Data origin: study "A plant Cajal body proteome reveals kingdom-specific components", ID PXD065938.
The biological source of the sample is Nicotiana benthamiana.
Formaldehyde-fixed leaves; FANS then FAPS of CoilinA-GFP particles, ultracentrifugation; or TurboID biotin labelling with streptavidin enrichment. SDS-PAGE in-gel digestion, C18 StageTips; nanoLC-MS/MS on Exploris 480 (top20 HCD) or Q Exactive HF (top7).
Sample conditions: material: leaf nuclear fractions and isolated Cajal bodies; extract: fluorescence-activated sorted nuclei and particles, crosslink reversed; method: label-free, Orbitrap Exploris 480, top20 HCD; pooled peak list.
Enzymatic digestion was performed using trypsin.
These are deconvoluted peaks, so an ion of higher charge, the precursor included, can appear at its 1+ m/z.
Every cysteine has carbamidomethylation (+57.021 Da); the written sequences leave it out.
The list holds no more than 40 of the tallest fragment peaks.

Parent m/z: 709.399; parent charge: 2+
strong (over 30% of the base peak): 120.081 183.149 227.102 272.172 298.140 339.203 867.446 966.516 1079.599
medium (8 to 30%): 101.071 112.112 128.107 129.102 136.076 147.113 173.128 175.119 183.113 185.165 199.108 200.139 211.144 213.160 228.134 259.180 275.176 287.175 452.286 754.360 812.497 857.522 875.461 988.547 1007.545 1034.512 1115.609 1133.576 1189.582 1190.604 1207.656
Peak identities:
y1 147.113
y6 754.360
y7 867.446
y8 966.516
y9 1079.599
y10 1207.656
b2 211.144
b3 339.203
b4 452.286
y1-18 129.102
a2 183.149
Imm-Q 101.071
Imm-Y 136.076
Candidate: [+26.0157]-ALQLVLLDESYK [probable]
Theoretical neutral mass: 1416.7864 Da | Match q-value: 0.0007 | Observed mass: 1416.783 Da